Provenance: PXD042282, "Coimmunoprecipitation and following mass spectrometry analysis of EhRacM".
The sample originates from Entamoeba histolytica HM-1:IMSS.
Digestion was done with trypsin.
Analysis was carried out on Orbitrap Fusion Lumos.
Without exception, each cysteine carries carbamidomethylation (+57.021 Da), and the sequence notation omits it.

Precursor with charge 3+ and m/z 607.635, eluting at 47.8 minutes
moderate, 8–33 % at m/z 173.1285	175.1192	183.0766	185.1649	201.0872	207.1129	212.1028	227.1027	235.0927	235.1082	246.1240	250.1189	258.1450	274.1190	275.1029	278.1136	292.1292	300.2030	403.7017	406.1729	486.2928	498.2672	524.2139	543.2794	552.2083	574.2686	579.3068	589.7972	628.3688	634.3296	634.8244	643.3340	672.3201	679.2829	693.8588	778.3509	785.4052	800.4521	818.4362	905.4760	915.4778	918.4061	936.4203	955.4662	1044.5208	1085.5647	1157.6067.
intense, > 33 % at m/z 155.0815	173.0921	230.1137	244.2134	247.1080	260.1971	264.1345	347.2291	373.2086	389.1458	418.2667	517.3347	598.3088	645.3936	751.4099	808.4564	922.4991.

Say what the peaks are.
y(3) (373.2086), a(2) (173.0921), y(12)²⁺ (693.8588), b(2) (201.0872), y(10) (1157.6067), y(11)-NH3²⁺ (634.8244), y(8) (915.4778), y(9) (1044.5208), b(2)-H2O (183.0766), y(10)²⁺ (579.3068), y(7) (800.4521), y(4) (486.2928), y(11)²⁺ (643.3340), y(2)-H2O (258.1450), y(11)-H2O²⁺ (634.3296)

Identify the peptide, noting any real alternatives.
{"EAAYTQLEDGEKIPEK": "secure, 99%"}
Another precursor seems to contribute: QYNYQVASLK (2+), giving y(2) (260.1971), b(2) (292.1292), y(3) (347.2291), b(3) (406.1729), y(4) (418.2667), y(5) (517.3347), y(6) (645.3936), y(7) (808.4564), y(8) (922.4991), y(9) (1085.5647)